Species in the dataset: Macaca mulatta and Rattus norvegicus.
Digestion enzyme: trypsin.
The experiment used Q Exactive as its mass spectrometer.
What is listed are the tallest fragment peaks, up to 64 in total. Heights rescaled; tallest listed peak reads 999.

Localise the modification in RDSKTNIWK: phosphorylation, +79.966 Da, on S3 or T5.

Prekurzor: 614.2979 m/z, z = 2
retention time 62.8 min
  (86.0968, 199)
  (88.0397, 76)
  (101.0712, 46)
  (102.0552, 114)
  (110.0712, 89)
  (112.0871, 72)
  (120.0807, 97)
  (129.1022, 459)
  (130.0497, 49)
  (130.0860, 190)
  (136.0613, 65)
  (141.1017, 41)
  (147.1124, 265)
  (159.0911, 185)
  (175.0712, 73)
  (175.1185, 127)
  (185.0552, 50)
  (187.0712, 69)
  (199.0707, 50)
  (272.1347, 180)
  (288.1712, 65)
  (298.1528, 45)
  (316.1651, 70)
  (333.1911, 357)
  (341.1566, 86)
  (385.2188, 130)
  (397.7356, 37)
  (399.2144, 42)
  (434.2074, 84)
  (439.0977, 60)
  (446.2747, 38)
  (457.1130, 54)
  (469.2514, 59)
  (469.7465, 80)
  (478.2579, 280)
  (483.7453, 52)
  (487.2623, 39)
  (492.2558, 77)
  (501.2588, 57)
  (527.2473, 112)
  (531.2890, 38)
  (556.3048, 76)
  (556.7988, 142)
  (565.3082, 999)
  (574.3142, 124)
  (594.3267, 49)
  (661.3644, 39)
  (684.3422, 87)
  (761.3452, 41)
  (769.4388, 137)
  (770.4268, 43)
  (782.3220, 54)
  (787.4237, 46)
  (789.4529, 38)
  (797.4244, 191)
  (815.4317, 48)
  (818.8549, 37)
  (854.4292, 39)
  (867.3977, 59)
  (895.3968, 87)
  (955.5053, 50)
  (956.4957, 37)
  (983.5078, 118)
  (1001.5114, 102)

Evidence: y5 at 661.3644 and y6 at 789.4529. Fits S3. Does not fit T5. Position of the modification: S3. Written out: RDS[+79.9663]KTNIWK.

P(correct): 98%
Labelled peaks: 86.10 is imm(L/I); 88.04 is imm(D); 112.09 is imm(R-NH3); 129.10 is y1-H2O; 130.09 is y1-NH3; 147.11 is y1; 159.09 is imm(W); 272.13 is b2; 316.17 is y2-NH3; 333.19 is y2; 341.16 is b3-H3PO4; 399.21 is b7-H3PO4^2; 446.27 is y3; 469.25 is b4-H3PO4; 487.26 is y8-H3PO4^2; 492.26 is b8-H3PO4^2; 565.31 is parent-H3PO4^2; 661.36 is y5; 684.34 is b6-H3PO4; 782.32 is b6; 789.45 is y6; 797.42 is b7-H3PO4; 895.40 is b7; 983.51 is b8-H3PO4